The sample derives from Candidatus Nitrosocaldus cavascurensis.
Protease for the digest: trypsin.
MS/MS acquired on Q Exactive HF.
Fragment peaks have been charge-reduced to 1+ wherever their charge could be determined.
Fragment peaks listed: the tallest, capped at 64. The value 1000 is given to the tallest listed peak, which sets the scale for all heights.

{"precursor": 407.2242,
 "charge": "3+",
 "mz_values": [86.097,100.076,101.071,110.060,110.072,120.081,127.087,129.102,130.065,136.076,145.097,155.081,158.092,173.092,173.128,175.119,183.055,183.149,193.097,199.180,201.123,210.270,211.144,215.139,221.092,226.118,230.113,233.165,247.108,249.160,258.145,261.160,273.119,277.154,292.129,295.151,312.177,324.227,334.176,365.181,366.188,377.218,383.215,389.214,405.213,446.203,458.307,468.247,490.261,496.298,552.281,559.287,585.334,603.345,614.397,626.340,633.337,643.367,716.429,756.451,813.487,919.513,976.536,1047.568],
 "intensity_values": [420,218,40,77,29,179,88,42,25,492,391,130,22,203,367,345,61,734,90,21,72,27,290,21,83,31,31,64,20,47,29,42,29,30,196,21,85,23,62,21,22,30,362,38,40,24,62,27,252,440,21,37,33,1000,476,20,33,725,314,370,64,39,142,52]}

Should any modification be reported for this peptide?
None to report.

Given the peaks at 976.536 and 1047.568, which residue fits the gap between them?
The residue matching the gap of 71.032 is alanine (A), residue mass 71.037.

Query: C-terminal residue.
Arginine, symbol R.

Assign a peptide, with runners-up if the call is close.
{"ATAGYLFIAHR": 0.99}

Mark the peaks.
{"175.119": "y1", "312.177": "y2", "383.215": "y3", "496.298": "y4", "643.367": "y5", "756.451": "y6", "919.513": "y7", "976.536": "y8", "1047.568": "y9", "173.092": "b2", "158.092": "y1-NH3", "295.151": "y2-NH3", "366.188": "y3-NH3", "626.340": "y5-NH3", "155.081": "b2-H2O", "226.118": "b3-H2O", "446.203": "b5-H2O", "559.287": "b6-H2O", "145.097": "a2", "193.097": "int GY-CO", "221.092": "int GY", "230.113": "int TAG", "233.165": "int LF-CO", "249.160": "int YL-CO", "261.160": "int LF", "277.154": "int YL", "292.129": "int AGY", "334.176": "int GYL", "405.213": "int AGYL", "86.097": "immonium L/I", "110.072": "immonium H", "120.081": "immonium F", "136.076": "immonium Y"}

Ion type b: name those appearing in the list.
b2.

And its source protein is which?
Proteasome subunit beta (psmB, A0A2K5ANL0), residues 40 to 50.

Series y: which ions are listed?
y1, y2, y3, y4, y5, y6, y7, y8 and y9.